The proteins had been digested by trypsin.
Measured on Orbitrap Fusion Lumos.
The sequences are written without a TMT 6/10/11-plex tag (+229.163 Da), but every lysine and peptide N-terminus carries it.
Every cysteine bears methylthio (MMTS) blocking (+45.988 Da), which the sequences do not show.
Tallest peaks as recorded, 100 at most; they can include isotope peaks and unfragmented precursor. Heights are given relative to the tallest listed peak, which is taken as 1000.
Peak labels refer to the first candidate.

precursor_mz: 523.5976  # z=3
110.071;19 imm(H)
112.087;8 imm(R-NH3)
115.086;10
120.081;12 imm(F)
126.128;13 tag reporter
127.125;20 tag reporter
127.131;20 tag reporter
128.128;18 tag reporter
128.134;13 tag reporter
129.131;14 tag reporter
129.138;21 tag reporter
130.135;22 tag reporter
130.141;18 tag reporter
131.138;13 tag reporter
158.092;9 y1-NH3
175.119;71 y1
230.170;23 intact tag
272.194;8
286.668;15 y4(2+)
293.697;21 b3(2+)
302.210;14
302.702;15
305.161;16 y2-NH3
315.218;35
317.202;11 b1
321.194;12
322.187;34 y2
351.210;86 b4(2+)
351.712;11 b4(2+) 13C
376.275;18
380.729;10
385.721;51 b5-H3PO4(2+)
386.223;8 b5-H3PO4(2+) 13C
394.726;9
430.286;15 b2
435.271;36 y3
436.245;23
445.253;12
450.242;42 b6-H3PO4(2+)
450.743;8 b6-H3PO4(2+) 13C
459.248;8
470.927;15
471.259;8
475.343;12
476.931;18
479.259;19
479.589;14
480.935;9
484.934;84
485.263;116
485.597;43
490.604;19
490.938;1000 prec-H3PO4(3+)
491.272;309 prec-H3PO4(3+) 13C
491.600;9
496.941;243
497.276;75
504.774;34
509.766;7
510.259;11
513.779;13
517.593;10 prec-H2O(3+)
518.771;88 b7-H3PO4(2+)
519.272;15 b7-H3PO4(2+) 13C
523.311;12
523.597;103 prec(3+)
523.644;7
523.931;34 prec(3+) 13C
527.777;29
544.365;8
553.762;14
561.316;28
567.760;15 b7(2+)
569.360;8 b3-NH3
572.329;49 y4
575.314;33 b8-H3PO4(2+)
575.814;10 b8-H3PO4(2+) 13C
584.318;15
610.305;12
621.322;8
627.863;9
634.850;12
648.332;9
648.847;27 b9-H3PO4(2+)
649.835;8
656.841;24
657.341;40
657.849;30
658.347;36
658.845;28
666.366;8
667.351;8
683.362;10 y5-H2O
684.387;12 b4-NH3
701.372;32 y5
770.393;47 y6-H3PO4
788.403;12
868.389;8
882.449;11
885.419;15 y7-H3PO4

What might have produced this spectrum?
SLRDS[+79.9663]EHIFR
Conf.: high

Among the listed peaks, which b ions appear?
b1, b2, b3, b4 and b7.

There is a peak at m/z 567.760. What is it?
The signal at m/z 567.760 is annotated b7(2+): the first 7 residues (SLRDSEH), charge 2+.

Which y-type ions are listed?
y1, y2, y3, y4 and y5.